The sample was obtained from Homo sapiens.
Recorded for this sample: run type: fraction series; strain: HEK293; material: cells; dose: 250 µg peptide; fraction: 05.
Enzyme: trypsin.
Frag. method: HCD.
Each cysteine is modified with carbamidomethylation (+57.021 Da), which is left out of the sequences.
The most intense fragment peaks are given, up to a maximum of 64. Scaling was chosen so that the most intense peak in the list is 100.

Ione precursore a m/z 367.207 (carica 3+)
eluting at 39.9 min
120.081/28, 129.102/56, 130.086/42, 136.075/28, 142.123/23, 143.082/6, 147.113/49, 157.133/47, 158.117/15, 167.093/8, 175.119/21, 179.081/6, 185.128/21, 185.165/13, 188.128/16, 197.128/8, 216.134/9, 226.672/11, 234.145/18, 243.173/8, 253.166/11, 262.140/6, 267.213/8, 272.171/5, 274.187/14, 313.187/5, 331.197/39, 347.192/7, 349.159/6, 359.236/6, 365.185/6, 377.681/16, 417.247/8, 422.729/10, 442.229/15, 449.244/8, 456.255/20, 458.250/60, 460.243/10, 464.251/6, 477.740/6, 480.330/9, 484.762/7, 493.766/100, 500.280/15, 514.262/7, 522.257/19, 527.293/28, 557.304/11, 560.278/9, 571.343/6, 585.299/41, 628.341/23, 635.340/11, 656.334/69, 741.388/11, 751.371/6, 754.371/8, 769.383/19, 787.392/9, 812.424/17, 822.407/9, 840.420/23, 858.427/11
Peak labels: 147.113: y1; 234.145: y2; 331.197: y3; 460.243: y4; 422.729: y7²⁺; 458.250: y8²⁺; 493.766: y9²⁺; 185.128: b2; 129.102: y1-H2O; 130.086: y1-NH3; 216.134: y2-H2O; 313.187: y3-H2O; 442.229: y4-H2O; 449.244: y8-H2O²⁺; 484.762: y9-H2O²⁺; 157.133: a2; 456.255: internal ALRD; 514.262: internal LRDE
Top candidate: LAALRDEPSK - near certain
PTMs: none; Molecular formula: C47H82N14O16; Explained intensity: 45%; Bond coverage: 7 of 9; Measured neutral mass: 1098.599 Da